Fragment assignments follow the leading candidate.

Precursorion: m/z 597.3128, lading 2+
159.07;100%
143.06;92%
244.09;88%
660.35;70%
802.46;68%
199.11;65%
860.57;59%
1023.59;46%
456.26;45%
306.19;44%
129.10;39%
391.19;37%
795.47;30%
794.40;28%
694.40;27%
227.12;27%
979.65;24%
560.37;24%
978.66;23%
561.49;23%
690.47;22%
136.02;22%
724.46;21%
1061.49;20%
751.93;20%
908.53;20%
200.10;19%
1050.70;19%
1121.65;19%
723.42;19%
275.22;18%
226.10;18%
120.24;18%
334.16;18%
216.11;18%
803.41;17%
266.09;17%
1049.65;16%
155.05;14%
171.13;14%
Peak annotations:
y2	244.09
y4	456.26
y6	690.47
y8	860.57
y9	1023.59
b1	171.13
b2	334.16
b3	391.19
y1-H2O	129.10
y2-H2O	226.10
y2-NH3	227.12
a1	143.06
a2	306.19
F immonium	120.24
Y immonium	136.02
Assignment: [Carbamidomethyl]-IYGISFPDPK
Reliability: 90%
Could also be: -
Molecular formula: C57H84N12O16
Calculated mass: 1192.6128 Da
Error: -1.5 ppm
Backbone bonds with an ion: 6 of 9
Protein's organism: Homo sapiens
Order not shown by the fragments: S5-F6, P7-D8, P9-K10

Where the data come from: Sample organism: Homo sapiens. Recorded for this sample: strain: HEK293 Flp-In T-REx; material: whole cell lysate; medium: SILAC DMEM high glucose with 10% dialyzed FBS; time: 72 h after siRNA transfection; silac mix: TRABD siRNA versus non-targeting siRNA. Digestion: trypsin. Fragment spectra were generated by HCD and measured on Orbitrap Ascend. Fragments were measured at unit resolution, so match them within 0.5 m/z.